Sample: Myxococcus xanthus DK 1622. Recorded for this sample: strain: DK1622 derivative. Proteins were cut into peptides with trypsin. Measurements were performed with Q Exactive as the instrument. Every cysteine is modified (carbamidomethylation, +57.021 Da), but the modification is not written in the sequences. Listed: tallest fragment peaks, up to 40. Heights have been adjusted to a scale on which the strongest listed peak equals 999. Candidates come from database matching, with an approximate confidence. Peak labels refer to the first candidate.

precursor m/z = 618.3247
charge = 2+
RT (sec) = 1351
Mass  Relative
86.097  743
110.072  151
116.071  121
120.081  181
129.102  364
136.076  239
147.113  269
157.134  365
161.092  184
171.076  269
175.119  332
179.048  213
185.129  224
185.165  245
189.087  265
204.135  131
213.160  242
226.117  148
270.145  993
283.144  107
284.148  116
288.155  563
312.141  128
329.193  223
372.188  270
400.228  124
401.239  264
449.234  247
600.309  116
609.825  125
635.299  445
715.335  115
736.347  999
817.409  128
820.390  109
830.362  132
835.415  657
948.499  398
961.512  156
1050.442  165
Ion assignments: 86.10 (imm L/I); 129.10 (y1-H2O); 147.11 (y1); 161.09 (a2); 171.08 (b2-H2O); 185.17 (int. VL-CO); 189.09 (b2); 204.14 (y2); 213.16 (int. VL); 270.15 (b3-H2O); 288.16 (b3); 401.24 (b4); 449.23 (y5); 635.30 (y7); 736.35 (y8); 817.41 (y9-H2O); 835.42 (y9); 948.50 (y10)
Peptide call: STVLVTGESGTGK
Confidence: 0.99
Modified residues: none
Formula: C51H90N14O21
Calculated monoisotopic mass: 1234.6405 Da
Precursor mass error: -4.6 ppm
Share of listed intensity explained: 66%
Backbone bonds with an ion: 8 of 12
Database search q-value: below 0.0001
Protein's organism: Myxococcus xanthus